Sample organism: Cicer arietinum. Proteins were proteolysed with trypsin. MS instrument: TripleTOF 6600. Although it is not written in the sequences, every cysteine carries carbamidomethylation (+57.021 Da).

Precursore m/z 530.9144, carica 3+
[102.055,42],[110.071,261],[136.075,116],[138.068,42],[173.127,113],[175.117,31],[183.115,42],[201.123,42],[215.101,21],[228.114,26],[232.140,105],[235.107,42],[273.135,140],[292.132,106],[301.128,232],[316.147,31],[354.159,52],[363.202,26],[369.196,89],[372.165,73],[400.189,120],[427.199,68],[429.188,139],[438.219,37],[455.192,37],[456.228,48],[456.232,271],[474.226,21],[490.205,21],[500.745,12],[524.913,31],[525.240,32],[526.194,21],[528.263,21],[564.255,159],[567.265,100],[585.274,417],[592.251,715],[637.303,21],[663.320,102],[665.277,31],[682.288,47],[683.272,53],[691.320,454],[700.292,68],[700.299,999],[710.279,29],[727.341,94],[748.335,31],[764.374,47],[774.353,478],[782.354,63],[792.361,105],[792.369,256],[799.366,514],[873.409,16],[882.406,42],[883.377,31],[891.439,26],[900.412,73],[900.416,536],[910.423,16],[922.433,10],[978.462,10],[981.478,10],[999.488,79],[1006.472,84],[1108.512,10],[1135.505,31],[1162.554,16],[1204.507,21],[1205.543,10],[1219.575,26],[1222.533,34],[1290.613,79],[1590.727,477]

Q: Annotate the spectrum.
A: {"102.06": "immonium E", "110.07": "immonium H", "136.08": "immonium Y", "173.13": "int(VT-CO)", "175.12": "y1", "201.12": "int(VT)", "215.10": "b4(2+)", "232.14": "y2", "235.11": "int(YA)", "273.14": "a2", "292.13": "int(YAG)", "301.13": "b2", "354.16": "b3-H2O", "369.20": "y3", "372.17": "b3", "400.19": "y7(2+)", "429.19": "b4", "438.22": "y4-H2O", "455.19": "int(YAGY)", "456.23": "y4", "524.91": "parent-H2O(3+)", "525.24": "parent-NH3(3+)", "564.26": "a5", "567.27": "y5-H2O", "585.27": "y5", "592.25": "b5", "637.30": "y12-NH3(2+)", "663.32": "a6", "682.29": "y6-H2O", "683.27": "y6-NH3", "691.32": "b6", "700.30": "y6", "727.34": "y13(2+)", "764.37": "a7", "774.35": "b7-H2O", "782.35": "y7-NH3", "792.37": "b7", "799.37": "y7", "882.41": "y8-H2O", "883.38": "y8-NH3", "891.44": "b8", "900.42": "y8", "978.46": "a9", "981.48": "y9-H2O", "999.49": "y9", "1006.47": "b9", "1135.51": "b10", "1162.55": "y10", "1219.58": "y11", "1222.53": "b11", "1290.61": "y12", "1590.73": "parent"}

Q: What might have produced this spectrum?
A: HYAGYVTVDESHGR
Conf.: very high, 99%

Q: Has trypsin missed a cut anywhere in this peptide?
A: Missed cleavages: none.